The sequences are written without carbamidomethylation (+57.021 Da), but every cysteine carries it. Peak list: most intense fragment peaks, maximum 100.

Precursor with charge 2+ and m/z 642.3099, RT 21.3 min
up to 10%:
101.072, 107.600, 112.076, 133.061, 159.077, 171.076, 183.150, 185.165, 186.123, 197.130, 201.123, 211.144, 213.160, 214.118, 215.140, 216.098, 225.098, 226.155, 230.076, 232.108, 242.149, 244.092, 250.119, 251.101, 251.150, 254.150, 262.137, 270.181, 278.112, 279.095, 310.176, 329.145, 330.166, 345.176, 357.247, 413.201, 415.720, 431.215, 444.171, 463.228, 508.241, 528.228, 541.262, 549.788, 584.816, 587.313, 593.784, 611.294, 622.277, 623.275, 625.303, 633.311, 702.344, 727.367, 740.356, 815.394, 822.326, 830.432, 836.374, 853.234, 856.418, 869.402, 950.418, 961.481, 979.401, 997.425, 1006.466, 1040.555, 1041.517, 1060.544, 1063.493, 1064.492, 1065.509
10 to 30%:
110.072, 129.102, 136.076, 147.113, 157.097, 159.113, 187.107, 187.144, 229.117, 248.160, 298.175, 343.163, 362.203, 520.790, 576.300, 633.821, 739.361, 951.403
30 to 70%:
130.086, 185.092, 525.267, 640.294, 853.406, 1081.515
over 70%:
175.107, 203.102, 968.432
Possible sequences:
#1 TTIDNVDYNTK | 99%
Formula: C54H86N14O22 | Bonds covered: 9 of 10 | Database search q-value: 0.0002 | Protein: non-specific serine/threonine protein kinase (PSYICH_LOCUS4557, A0A9P0CR31) | Taxon: Psylliodes chrysocephalus | Precursor neutral mass: 1282.605 Da | Residues the ladder does not order: none
Peak assignments:
147.113 y1
248.160 y2
362.203 y3
525.267 y4
640.294 y5
739.361 y6
853.406 y7
968.432 y8
1081.515 y9
541.262 y9^2
203.102 b2
431.215 b4
129.102 y1-18
130.086 y1-17
345.176 y3-17
508.241 y4-17
622.277 y5-18
836.374 y7-17
950.418 y8-18
951.403 y8-17
1064.492 y9-17
185.092 b2-18
298.175 b3-18
413.201 b4-18
528.228 b5-17
175.107 a2
186.123 internal NV-28
187.144 internal TI-28
197.130 internal TI-18
201.123 internal ID-28
214.118 internal NV
215.140 internal TI
216.098 internal NT
229.117 internal ID
230.076 internal DN
250.119 internal YN-28
251.101 internal DY-28
278.112 internal YN
279.095 internal DY
329.145 internal DNV
330.166 internal TID
343.163 internal IDN
444.171 internal DNVD
136.076 Y immonium

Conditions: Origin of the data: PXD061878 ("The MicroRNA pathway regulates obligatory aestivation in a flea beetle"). Organism(s): Psylliodes chrysocephalus. Recorded for this sample: material: whole body, adult females (pool of 4). Digested with trypsin. Acquisition: HCD on Q Exactive.